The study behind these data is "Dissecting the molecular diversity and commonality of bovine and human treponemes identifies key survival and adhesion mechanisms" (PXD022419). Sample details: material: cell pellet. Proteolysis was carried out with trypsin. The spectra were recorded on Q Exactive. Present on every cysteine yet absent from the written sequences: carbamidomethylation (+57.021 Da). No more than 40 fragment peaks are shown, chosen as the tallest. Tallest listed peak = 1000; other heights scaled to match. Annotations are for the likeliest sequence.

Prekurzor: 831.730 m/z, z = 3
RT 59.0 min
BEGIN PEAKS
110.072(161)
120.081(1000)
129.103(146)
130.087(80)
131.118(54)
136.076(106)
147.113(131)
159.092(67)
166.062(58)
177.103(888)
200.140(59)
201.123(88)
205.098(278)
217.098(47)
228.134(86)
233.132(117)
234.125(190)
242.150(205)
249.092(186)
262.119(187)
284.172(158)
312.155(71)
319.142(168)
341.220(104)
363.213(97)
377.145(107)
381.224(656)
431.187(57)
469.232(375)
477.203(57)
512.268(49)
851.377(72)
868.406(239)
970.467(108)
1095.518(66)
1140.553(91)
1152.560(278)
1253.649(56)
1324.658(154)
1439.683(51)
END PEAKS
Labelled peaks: {"imm. H": 110.07, "imm. F": 120.08, "y1-H2O+": 129.10, "y1-NH3+": 130.09, "y1+": 147.11, "a2+": 177.10, "internal IN-CO": 200.14, "b2+": 205.10, "internal IN": 228.13, "internal FN-CO": 234.13, "internal TM(ox)": 249.09, "internal FN": 262.12, "y2+": 284.17, "y5-NH3++": 312.16, "b3+": 319.14, "y3-H2O+": 363.21, "internal NFD": 377.15, "y3+": 381.22, "internal DLTM(ox)": 477.20, "y4+": 512.27, "y7-NH3+": 851.38, "y7+": 868.41, "y9+": 1095.52, "y10+": 1152.56, "y12+": 1324.66}
Interpretation: GFNFDLTM(ox)INTAGNINNQMPHK
Confidence in the match: good, 90%
Lower-ranked matches: none in contention
Mods: oxidation on M8; Calculated monoisotopic mass: 2492.1577 Da; Matched intensity: 78%